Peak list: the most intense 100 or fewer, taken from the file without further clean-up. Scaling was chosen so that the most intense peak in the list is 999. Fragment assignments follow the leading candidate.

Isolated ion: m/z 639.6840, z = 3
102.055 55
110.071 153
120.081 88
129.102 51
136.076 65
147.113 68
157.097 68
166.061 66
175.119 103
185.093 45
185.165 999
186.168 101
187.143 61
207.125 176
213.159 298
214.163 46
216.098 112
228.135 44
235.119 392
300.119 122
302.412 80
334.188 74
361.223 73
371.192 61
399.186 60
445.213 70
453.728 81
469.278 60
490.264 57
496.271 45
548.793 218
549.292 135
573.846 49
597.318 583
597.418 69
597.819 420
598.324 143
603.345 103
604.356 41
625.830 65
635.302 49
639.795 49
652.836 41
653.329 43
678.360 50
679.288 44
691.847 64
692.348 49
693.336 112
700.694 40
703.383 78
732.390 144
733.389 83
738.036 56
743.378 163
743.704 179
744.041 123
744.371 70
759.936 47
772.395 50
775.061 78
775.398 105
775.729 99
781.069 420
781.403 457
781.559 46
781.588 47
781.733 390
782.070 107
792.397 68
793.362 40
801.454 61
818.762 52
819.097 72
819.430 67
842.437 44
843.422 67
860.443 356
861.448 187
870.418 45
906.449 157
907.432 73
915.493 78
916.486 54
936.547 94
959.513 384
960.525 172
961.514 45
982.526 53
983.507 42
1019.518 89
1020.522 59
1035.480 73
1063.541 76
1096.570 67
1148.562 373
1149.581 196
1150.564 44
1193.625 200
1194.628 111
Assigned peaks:
- b3, 300.119
- y12(2+), 703.383
- y16(2+), 915.493
- y1, 147.113
- a2, 157.097
- immonium Y, 136.076
- a4, 371.192
- b4, 399.186
- y7(2+), 469.278
- y1-H2O, 129.102
- y13(2+), 759.936
- b2, 185.093
Candidates: {"SPDVINGSPISQK[+58.0055]IIYK": "very low"}

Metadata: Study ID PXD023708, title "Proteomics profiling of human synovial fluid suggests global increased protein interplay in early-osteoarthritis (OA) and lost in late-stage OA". Sample: Homo sapiens. Experimental condition: material: synovial fluid; clinical group: knee osteoarthritis. The protease here was trypsin. These are HCD spectra acquired on Q Exactive HF-X.